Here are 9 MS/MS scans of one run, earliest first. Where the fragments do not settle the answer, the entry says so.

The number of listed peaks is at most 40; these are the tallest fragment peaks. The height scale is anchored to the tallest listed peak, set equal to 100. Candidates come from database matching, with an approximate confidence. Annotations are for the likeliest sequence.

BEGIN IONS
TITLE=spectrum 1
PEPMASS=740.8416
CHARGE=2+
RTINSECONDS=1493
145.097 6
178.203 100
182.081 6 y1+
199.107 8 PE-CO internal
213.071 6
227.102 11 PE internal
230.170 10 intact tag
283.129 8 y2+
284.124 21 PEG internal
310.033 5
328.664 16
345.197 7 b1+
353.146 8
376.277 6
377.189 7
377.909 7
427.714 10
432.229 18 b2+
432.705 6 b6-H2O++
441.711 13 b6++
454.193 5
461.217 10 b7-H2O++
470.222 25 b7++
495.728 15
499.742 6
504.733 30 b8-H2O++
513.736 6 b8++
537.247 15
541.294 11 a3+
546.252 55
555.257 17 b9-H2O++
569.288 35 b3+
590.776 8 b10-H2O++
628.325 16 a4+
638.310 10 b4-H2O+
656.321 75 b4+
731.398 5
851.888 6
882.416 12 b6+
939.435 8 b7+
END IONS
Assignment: [+229.1629]-DSHSPEGSTATY - high
Molecular formula: C59[13C]4H94N15[15N]O25 | Calculated mass: 1479.6681 Da | Share of listed intensity explained: 57% | Protein: Peroxisomal membrane protein PEX14 (Pex14, Q9R0A0)

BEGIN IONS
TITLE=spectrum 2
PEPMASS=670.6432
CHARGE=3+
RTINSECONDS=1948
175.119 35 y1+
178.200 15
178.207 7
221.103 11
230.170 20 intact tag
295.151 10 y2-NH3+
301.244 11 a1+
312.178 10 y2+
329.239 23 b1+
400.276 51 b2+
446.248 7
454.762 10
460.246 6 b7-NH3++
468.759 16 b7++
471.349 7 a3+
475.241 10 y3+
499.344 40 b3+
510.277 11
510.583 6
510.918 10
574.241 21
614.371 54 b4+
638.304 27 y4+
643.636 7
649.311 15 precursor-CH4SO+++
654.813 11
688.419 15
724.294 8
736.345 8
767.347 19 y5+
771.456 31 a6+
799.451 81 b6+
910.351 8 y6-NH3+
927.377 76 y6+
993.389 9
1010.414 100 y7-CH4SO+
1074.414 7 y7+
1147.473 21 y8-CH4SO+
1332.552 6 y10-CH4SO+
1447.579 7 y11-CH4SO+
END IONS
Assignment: [+229.1629]-VAVN[+0.9840]GQHM[+15.9949]C[+57.0215]EYYHR - high
Molecular formula: C83[13C]4H129N24[15N]O26S2 | Calculated mass: 2008.9087 Da | Share of listed intensity explained: 81% | Protein: Galectin-9 (Lgals9, O08573)

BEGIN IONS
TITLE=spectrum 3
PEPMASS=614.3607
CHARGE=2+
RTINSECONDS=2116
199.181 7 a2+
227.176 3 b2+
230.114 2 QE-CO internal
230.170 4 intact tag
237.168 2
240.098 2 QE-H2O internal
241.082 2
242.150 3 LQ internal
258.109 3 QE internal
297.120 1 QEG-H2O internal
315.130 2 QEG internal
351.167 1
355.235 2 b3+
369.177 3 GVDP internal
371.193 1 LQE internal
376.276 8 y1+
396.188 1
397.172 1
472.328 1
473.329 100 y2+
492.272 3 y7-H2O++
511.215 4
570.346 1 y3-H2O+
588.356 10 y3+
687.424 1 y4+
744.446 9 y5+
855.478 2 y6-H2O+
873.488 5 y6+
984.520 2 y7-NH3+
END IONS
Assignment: ILQEGVDPK[+229.1629] - high
Molecular formula: C52[13C]4H95N12[15N]O17 | Calculated mass: 1226.7073 Da | Share of listed intensity explained: 93% | Protein: Trifunctional enzyme subunit alpha, mitochondrial (Hadha, Q8BMS1)

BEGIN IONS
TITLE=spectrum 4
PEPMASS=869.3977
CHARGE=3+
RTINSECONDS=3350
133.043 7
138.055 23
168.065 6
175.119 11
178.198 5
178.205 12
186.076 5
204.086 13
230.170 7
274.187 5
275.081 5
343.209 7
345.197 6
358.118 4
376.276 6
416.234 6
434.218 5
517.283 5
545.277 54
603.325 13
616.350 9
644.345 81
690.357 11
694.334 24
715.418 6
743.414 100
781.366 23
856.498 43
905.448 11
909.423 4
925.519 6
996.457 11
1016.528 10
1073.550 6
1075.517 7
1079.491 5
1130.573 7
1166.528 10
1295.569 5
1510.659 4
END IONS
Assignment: none found

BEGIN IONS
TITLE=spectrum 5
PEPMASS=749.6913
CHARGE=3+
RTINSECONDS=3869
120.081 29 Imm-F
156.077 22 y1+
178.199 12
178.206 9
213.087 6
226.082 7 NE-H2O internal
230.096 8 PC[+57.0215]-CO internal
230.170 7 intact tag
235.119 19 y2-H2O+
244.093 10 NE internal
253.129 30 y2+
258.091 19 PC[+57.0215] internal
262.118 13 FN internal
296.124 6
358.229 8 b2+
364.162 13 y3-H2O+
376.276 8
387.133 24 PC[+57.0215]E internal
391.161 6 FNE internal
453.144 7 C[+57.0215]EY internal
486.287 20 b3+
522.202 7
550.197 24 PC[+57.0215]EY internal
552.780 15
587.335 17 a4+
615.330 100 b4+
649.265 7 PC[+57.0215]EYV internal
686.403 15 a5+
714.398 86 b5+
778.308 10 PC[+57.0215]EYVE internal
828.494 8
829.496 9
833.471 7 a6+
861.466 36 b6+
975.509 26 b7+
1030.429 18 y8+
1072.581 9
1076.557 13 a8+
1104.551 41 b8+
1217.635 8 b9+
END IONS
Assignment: [+229.1629]-GAQEVFNELPC[+57.0215]EYVEPH - high
Molecular formula: C97[13C]4H148N23[15N]O32S | Calculated mass: 2246.0517 Da | Share of listed intensity explained: 88% | Protein: Alpha-aminoadipic semialdehyde synthase, mitochondrial (Aass, Q99K67)

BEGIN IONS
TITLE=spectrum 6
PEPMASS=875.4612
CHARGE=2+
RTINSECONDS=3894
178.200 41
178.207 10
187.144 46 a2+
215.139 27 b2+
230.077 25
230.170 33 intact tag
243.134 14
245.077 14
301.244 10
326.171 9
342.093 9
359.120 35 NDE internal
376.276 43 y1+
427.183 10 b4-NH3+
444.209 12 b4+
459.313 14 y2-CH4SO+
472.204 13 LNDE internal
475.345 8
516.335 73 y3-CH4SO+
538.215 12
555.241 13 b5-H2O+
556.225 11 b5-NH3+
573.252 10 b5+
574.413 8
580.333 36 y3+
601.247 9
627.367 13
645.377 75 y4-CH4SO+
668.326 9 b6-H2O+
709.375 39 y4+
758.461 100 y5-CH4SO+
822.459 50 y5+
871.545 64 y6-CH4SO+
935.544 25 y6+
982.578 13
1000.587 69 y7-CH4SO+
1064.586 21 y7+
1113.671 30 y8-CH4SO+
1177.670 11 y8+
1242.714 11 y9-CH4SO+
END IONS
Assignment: TLNDELEIIEGM[+15.9949]K[+229.1629] - high
Molecular formula: C72[13C]4H129N16[15N]O27S | Calculated mass: 1748.9069 Da | Share of listed intensity explained: 82% | Protein: 60 kDa heat shock protein, mitochondrial (Hspd1, P63038)

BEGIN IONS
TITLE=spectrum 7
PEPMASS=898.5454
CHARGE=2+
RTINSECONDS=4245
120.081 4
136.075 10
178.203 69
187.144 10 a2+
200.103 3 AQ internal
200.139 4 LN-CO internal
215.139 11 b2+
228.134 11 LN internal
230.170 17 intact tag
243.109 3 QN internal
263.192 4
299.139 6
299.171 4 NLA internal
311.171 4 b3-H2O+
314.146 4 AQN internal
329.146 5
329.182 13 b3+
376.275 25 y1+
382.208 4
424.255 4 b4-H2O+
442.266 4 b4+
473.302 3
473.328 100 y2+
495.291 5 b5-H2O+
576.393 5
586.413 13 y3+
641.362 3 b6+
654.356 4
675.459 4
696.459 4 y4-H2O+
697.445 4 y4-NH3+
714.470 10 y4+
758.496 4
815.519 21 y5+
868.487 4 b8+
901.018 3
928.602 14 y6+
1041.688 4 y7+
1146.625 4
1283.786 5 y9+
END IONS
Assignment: TLNLAQNLLTQLPK[+229.1629] - high
Molecular formula: C78[13C]4H143N20[15N]O23 | Calculated mass: 1795.0770 Da | Share of listed intensity explained: 70% | Protein: Carboxypeptidase N subunit 2 (Cpn2, Q9DBB9)

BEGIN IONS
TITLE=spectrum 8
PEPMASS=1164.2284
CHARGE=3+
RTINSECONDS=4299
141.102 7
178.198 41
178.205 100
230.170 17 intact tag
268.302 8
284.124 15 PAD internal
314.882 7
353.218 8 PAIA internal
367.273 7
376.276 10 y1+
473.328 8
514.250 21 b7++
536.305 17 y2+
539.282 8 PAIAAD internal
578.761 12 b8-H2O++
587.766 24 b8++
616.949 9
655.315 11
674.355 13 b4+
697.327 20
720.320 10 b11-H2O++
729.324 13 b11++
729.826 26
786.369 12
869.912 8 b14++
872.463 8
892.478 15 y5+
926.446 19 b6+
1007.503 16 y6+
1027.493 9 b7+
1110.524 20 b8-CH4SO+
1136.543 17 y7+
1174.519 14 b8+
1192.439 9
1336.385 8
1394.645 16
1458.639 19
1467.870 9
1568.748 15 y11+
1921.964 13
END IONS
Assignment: [+229.1629]-SEVEHDTM[+15.9949]PADLPAIAADFVEDQEVC[+57.0215]K[+229.1629] - fairly high
Molecular formula: C144[13C]8H238N34[15N]2O53S2 | Calculated mass: 3489.6685 Da | Share of listed intensity explained: 47% | Protein: Albumin (Alb, P07724)

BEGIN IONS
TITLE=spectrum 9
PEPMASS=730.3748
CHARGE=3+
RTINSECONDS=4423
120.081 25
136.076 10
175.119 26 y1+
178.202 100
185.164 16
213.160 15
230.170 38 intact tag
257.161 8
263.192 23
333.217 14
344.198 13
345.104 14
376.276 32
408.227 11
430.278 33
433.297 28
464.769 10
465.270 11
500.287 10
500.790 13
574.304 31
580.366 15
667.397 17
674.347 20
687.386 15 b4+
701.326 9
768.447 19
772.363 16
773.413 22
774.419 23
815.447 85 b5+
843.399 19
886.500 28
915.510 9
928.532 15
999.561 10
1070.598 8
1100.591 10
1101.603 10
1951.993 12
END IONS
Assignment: [+229.1629]-SLQEQADAAEERAGSLQR at M+1 - medium or [+229.1629]-SLQEQADAAEERAGSLQ[+0.9840]R - very low
Protein: Tropomyosin 1, alpha (Tpm1, E9Q455)

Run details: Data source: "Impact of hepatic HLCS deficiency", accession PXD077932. The biological material was derived from Mus musculus. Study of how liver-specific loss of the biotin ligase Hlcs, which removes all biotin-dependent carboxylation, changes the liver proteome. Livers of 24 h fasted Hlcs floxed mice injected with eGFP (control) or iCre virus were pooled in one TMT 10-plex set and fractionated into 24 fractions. Experimental condition: run type: fraction series; material: liver; genotype: Hlcs floxed; time: 24 h fasted; tmt mix: eGFP-injected control and iCre-injected Hlcs liver knockout; fraction: 22. Proteins were subjected to digestion with trypsin. Instrument: Orbitrap Fusion Lumos, HCD.